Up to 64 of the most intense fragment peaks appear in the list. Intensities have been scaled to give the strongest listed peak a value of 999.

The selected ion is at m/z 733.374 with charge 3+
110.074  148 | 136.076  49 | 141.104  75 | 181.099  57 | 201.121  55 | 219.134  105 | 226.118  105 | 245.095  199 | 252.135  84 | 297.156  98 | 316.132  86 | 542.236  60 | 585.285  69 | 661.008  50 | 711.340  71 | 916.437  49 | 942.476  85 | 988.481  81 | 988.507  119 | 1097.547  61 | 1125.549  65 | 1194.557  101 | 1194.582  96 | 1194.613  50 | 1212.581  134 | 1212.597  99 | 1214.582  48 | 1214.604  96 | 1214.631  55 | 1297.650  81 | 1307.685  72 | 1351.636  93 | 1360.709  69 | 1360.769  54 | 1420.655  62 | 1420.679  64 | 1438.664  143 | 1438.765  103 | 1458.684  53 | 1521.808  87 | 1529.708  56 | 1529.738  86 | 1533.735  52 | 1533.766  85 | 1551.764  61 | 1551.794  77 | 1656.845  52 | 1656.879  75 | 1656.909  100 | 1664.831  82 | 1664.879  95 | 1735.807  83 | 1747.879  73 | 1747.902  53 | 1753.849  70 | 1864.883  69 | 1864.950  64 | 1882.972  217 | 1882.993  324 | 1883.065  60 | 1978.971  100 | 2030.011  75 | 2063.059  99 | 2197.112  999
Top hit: APM(+15.99)PEPQAPGRYFAHSILTV
Reliability: good, 90%
Mods: oxidation on M3 | Explained intensity: 25% | Stretches of unproven order: A1-P2, P4-E5, P6-F13, H15-L18, T19-V20
Peak annotations:
110.074  148 [imm(H)] | 136.076  49 [imm(Y)] | 141.104  75 [a2] | 181.099  57 [none] | 201.121  55 [y2-H2O] | 219.134  105 [y2] | 226.118  105 [internal APG] | 245.095  199 [none] | 252.135  84 [b3-CH4SO] | 297.156  98 [internal PQA] | 316.132  86 [b3] | 542.236  60 [b5] | 585.285  69 [none] | 661.008  50 [none] | 711.340  71 [none] | 916.437  49 [none] | 942.476  85 [none] | 988.481  81 [none] | 988.507  119 [none] | 1097.547  61 [none] | 1125.549  65 [none] | 1194.557  101 [none] | 1194.582  96 [none] | 1194.613  50 [none] | 1212.581  134 [none] | 1212.597  99 [none] | 1214.582  48 [none] | 1214.604  96 [none] | 1214.631  55 [none] | 1297.650  81 [none] | 1307.685  72 [none] | 1351.636  93 [none] | 1360.709  69 [none] | 1360.769  54 [none] | 1420.655  62 [none] | 1420.679  64 [none] | 1438.664  143 [none] | 1438.765  103 [none] | 1458.684  53 [b13] | 1521.808  87 [none] | 1529.708  56 [b14] | 1529.738  86 [none] | 1533.735  52 [none] | 1533.766  85 [none] | 1551.764  61 [none] | 1551.794  77 [none] | 1656.845  52 [none] | 1656.879  75 [y15] | 1656.909  100 [none] | 1664.831  82 [none] | 1664.879  95 [none] | 1735.807  83 [b16-H2O] | 1747.879  73 [none] | 1747.902  53 [none] | 1753.849  70 [none] | 1864.883  69 [none] | 1864.950  64 [y17-H2O] | 1882.972  217 [y17] | 1882.993  324 [none] | 1883.065  60 [none] | 1978.971  100 [none] | 2030.011  75 [y18] | 2063.059  99 [y19-CH4SO] | 2197.112  999 [none]

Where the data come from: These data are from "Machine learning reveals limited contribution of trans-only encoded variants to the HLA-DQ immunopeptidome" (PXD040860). The sample analysed here came from Homo sapiens. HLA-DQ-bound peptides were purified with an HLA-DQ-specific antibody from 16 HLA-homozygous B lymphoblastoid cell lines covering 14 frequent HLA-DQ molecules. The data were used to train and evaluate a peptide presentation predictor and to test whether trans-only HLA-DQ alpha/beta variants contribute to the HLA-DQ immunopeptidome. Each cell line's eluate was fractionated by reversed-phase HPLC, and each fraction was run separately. Sample conditions: run type: fraction series; strain: IHW09072; material: HLA-homozygous B lymphoblastoid cells; medium: RPMI with 15% fetal bovine serum and sodium pyruvate; extract: HLA-DQ-bound peptides (SPVL3 antibody affinity eluate); fraction: RP-HPLC fraction 24. No enzymatic digestion preceded the measurement of these peptides. Data were collected on TripleTOF 5600.